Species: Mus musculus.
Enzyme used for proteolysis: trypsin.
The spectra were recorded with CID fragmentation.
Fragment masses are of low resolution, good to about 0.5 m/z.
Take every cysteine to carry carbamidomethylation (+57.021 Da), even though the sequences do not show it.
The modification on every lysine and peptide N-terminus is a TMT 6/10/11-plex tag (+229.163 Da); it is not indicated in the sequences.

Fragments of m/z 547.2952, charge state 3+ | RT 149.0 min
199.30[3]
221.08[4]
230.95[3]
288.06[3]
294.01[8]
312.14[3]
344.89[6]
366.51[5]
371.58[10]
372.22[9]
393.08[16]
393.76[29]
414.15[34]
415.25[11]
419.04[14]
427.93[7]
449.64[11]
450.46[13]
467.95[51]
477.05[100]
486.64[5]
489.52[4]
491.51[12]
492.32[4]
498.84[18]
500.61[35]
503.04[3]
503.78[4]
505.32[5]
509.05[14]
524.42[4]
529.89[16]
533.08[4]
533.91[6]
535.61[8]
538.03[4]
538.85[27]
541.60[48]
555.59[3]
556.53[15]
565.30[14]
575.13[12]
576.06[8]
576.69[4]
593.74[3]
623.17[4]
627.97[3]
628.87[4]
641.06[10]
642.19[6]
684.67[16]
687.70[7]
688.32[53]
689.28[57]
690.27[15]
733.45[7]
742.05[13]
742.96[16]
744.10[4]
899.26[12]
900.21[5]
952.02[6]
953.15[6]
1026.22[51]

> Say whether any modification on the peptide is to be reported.
Yes. Reportable: phosphorylation on S10.

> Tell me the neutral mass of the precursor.
1638.864 Da, found by subtracting 1.00728 from the m/z and multiplying the difference by 3.

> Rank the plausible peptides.
1. TLMLPLTEGS[Phospho]LR, probability 95%

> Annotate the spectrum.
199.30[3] n/a
221.08[4] n/a
230.95[3] n/a
288.06[3] y(2)
294.01[8] n/a
312.14[3] n/a
344.89[6] n/a
366.51[5] n/a
371.58[10] y(6)^2
372.22[9] n/a
393.08[16] b(5)^2
393.76[29] n/a
414.15[34] y(4)-H3PO4
415.25[11] y(4)-H3PO4 M+1
419.04[14] n/a
427.93[7] n/a
449.64[11] b(6)^2
450.46[13] n/a
467.95[51] n/a
477.05[100] y(8)^2
486.64[5] n/a
489.52[4] n/a
491.51[12] n/a
492.32[4] n/a
498.84[18] n/a
500.61[35] b(7)^2
503.04[3] n/a
503.78[4] n/a
505.32[5] n/a
509.05[14] n/a
524.42[4] n/a
529.89[16] n/a
533.08[4] y(9)^2
533.91[6] n/a
535.61[8] n/a
538.03[4] n/a
538.85[27] n/a
541.60[48] n/a
555.59[3] n/a
556.53[15] n/a
565.30[14] b(8)^2
575.13[12] b(3)
576.06[8] n/a
576.69[4] n/a
593.74[3] n/a
623.17[4] y(5)-H2O
627.97[3] b(10)-H3PO4^2
628.87[4] n/a
641.06[10] y(5)
642.19[6] n/a
684.67[16] b(11)-H3PO4^2
687.70[7] n/a
688.32[53] b(4)
689.28[57] n/a
690.27[15] n/a
733.45[7] b(11)^2
742.05[13] y(6)
742.96[16] n/a
744.10[4] n/a
899.26[12] n/a
900.21[5] n/a
952.02[6] n/a
953.15[6] n/a
1026.22[51] n/a

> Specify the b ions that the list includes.
b3, b4, b5, b6, b7, b8 and b11.

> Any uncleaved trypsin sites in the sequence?
Count: 0.

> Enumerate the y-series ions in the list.
y2, y5, y6, y8 and y9.

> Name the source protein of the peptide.
Mitoguardin 2 (Miga2, Q8BK03), residues 267 to 278.